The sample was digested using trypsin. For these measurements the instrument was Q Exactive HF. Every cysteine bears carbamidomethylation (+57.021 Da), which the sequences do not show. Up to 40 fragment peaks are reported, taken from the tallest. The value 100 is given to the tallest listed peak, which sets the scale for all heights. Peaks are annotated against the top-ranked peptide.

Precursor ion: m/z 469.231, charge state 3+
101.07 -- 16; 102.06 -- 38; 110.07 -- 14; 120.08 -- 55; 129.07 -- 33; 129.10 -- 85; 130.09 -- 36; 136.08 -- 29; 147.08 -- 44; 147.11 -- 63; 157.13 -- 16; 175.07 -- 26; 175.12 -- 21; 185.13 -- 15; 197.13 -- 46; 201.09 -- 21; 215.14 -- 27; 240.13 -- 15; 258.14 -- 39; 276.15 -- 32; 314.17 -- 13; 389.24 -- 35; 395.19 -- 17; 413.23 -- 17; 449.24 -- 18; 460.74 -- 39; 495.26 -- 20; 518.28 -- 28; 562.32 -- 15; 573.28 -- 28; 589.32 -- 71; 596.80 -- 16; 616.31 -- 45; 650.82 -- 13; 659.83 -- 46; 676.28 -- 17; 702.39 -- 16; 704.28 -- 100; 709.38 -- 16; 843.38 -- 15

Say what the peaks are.
147.11 [y1]; 276.15 [y2]; 389.24 [y3]; 518.28 [y4]; 589.32 [y5]; 702.39 [y6]; 616.31 [y10++]; 659.83 [y11++]; 175.07 [b2]; 704.28 [b6]; 129.10 [y1-H2O]; 130.09 [y1-NH3]; 258.14 [y2-H2O]; 650.82 [y11-H2O++]; 147.08 [a2]; 157.13 [internal-IA-CO]; 185.13 [internal-IA]; 201.09 [internal-AE]; 314.17 [internal-EIA]; 102.06 [imm E]

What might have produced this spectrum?
  SSDREEIAEIEK - 0.99

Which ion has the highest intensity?
For m/z 704.28, the assignment is b6: the first 6 residues (SSDREE), charge 1+.

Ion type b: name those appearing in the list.
b2 and b6.

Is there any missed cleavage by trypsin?
Yes, 1: after R4.

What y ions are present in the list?
y1, y2, y3, y4, y5, y6, y10 and y11.